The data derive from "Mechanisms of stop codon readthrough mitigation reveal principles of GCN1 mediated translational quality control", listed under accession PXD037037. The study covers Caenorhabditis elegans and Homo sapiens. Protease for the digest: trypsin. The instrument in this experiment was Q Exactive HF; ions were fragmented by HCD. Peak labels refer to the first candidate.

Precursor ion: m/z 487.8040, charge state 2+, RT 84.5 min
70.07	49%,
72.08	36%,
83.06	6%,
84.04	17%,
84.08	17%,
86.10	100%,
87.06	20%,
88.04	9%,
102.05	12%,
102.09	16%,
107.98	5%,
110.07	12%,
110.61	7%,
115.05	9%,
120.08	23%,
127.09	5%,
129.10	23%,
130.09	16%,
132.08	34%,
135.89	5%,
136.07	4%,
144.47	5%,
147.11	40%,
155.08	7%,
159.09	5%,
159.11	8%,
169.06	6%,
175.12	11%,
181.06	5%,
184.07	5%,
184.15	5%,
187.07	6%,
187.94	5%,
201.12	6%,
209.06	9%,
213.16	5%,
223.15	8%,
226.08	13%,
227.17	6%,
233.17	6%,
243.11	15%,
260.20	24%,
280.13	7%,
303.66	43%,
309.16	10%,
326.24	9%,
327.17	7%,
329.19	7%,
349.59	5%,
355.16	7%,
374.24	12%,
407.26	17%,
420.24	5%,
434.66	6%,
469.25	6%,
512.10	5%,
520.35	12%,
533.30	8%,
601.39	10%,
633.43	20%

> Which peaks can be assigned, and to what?
147.11 [y1 +K] | 260.20 [y2 +L] | 407.26 [y3 +F] | 520.35 [y4 +L] | 633.43 [y5 +L] | 243.11 [b2 +NQ] | 129.10 [y1-18] | 130.09 [y1-17] | 226.08 [b2-17] | 87.06 [a1] | 213.16 [int(VL)] | 227.17 [int(LL)] | 326.24 [int(VLL)] | 374.24 [int(LLF)] | 72.08 [imm(V)] | 84.04 [imm(Q-17)] | 84.08 [imm(K-17)] | 86.10 [imm(L/I)] | 120.08 [imm(F)]

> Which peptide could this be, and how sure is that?
NQVLLFLK
Probability: 99%

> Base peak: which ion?
The peak at m/z 86.10 is assigned to imm(L/I), which represents the immonium ion of leucine or isoleucine.